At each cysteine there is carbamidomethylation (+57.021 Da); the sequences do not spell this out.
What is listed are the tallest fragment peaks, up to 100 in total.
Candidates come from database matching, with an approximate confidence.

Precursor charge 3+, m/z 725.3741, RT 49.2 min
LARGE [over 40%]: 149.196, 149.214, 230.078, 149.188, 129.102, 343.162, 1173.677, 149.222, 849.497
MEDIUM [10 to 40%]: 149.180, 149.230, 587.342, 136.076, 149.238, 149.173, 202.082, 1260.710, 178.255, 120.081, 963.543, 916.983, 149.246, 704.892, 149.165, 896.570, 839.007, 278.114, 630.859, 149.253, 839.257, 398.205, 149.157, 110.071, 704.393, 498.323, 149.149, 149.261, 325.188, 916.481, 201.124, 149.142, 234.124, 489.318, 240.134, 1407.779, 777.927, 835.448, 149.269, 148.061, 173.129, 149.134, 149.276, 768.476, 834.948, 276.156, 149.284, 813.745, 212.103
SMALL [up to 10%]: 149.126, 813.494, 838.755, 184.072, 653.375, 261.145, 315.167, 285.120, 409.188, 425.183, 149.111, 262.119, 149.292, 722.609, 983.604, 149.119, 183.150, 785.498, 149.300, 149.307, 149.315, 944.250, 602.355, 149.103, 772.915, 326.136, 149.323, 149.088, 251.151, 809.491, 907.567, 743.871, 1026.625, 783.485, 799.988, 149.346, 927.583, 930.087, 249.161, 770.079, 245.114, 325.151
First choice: NDIYNFFSPLNPVRVHIE (0.99)
PTMs: none
Mass error: +2.2 ppm
Matched intensity: 37%
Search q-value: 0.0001
Measured neutral mass: 2173.100 Da
Assigned peaks: 148.06 is y1; 261.15 is y2; 398.21 is y3; 653.38 is y5; 849.50 is y7; 963.54 is y8; 1173.68 is y10; 587.34 is y10^2; 1260.71 is y11; 630.86 is y11^2; 1407.78 is y12; 704.39 is y12^2; 777.93 is y13^2; 834.95 is y14^2; 916.48 is y15^2; 230.08 is b2; 343.16 is b3; 240.13 is y4-H2O^2; 325.15 is b3-H2O; 326.14 is b3-NH3; 202.08 is a2; 315.17 is a3; 325.19 is int. PLN; 409.19 is int. NFF; 425.18 is int. YNF; 110.07 is immonium H; 120.08 is immonium F; 136.08 is immonium Y; 704.89 is y12^2+i; 835.45 is y14^2+i; 916.98 is y15^2+i

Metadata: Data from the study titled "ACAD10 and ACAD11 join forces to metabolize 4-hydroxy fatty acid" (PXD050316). The biological source of the sample is Homo sapiens. Sample conditions: material: cell lysate affinity pull-down; extract: anti-HA pull-down. Digestion of the proteins employed Glu-C. Spectra from Orbitrap Fusion Lumos, fragmentation method HCD.